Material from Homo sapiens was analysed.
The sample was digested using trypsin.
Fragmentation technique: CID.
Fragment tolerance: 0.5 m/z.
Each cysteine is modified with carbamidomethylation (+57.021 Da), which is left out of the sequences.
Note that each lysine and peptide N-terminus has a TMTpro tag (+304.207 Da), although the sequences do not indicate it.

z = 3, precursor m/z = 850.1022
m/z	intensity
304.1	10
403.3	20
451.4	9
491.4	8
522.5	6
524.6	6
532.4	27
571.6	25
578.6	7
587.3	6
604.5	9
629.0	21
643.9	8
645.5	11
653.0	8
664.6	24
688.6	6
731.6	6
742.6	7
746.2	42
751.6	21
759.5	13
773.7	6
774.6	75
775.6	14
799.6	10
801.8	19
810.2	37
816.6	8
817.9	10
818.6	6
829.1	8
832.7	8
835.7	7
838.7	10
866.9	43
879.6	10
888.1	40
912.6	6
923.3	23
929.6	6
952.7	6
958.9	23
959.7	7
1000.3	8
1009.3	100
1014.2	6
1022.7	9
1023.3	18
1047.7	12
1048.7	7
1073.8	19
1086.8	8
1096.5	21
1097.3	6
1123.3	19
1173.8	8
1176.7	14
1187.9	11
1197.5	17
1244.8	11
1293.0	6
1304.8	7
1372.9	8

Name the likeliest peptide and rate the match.
WIGLPTNSAQECQNLEVER (confident)

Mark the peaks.
304.1 (y(2)), 403.3 (y(3)), 491.4 (b(1)), 524.6 (y(8)^2), 532.4 (y(4)), 604.5 (b(2)), 643.9 (y(10)-18^2), 645.5 (y(5)), 653.0 (y(10)^2), 688.6 (y(11)^2), 751.6 (b(11)^2), 759.5 (y(6)), 774.6 (b(4)), 775.6 (b(4) isotope), 888.1 (y(15)^2), 952.7 (b(14)^2), 1000.3 (b(15)-18^2), 1009.3 (b(15)^2), 1047.7 (y(8)), 1048.7 (y(8) isotope), 1073.8 (b(16)^2), 1086.8 (b(7)), 1123.3 (b(17)^2), 1173.8 (b(8)), 1176.7 (y(9)), 1187.9 (b(18)^2), 1244.8 (b(9)), 1304.8 (y(10)), 1372.9 (b(10))